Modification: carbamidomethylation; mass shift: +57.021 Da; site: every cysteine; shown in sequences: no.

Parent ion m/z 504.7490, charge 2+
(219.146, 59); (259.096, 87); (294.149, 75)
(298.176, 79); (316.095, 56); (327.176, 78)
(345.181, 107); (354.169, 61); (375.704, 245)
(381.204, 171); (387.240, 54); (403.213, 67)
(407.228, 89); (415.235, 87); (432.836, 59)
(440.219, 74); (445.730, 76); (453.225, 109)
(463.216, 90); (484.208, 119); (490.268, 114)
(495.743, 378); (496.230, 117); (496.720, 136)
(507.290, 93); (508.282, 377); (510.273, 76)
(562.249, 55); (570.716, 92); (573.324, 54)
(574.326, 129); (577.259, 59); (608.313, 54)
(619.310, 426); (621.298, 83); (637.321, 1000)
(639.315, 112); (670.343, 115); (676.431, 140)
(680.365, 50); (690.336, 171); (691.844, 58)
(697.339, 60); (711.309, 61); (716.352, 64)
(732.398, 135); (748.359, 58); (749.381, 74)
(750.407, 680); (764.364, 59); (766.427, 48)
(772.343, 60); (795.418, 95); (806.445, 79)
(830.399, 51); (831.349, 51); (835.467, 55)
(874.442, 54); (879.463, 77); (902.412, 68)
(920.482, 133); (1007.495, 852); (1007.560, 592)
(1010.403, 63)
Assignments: 259.096 (b2) | 294.149 (y2) | 354.169 (b3-H2O) | 375.704 (y5 2+) | 490.268 (y3-H2O) | 495.743 (prec-H2O 2+) | 496.230 (prec-NH3 2+) | 508.282 (y3) | 573.324 (y4-CH4SO) | 619.310 (y4-H2O) | 637.321 (y4) | 697.339 (b5-H2O) | 732.398 (y5-H2O) | 750.407 (y5) | 879.463 (y6)
Hits:
* EELEK(+86.04)M(+15.99)K (confidence 90%)
Elemental formula: C42H73N9O17S; Calculated monoisotopic mass: 1007.4845 Da; From protein: MICOS complex subunit Mic60 (Immt, Q8CAQ8); Species: Mus musculus; Observed mass: 1007.483 Da

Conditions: Sample origin: Mus musculus. Recorded for this sample: material: kidney. Peptides were produced with trypsin as the protease. Mass spectrometer: timsTOF Pro. Where isotope peaks gave a fragment's charge, it was converted to its singly charged m/z.